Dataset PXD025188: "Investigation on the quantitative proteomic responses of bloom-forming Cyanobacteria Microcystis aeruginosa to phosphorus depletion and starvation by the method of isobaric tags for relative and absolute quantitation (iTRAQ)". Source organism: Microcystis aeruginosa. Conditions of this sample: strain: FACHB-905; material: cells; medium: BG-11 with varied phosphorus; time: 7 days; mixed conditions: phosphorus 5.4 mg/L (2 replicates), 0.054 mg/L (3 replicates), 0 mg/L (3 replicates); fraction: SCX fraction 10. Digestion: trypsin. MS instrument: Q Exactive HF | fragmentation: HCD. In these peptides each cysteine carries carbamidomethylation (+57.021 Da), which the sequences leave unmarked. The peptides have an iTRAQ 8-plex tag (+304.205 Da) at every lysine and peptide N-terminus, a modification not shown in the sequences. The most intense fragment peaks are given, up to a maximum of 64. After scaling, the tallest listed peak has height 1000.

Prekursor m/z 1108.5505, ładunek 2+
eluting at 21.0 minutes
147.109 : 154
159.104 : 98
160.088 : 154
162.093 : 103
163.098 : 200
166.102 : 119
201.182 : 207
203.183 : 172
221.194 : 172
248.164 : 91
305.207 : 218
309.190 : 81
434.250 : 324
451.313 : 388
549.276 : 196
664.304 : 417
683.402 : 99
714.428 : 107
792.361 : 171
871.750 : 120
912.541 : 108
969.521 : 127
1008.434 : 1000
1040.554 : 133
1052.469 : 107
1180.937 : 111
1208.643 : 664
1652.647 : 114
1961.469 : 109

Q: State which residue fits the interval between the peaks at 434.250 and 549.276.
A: Observed 115.026, residue mass 115.027, matched to aspartate (D).

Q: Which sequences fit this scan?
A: EDDQTDPAAGASAMTK
Assignment confidence: 99%

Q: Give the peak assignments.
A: 1008.43 (b6) | 1208.64 (y10) | 664.30 (b3) | 451.31 (y1) | 434.25 (b1) | 305.21 (tag ion) | 549.28 (b2) | 792.36 (b4) | 1040.55 (y8) | 969.52 (y7) | 683.40 (y3)

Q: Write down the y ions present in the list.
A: y1, y3, y7, y8 and y10.

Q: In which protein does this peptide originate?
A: Periplasmic binding protein (MAE_32490, B0JLP7), residues 94 to 109.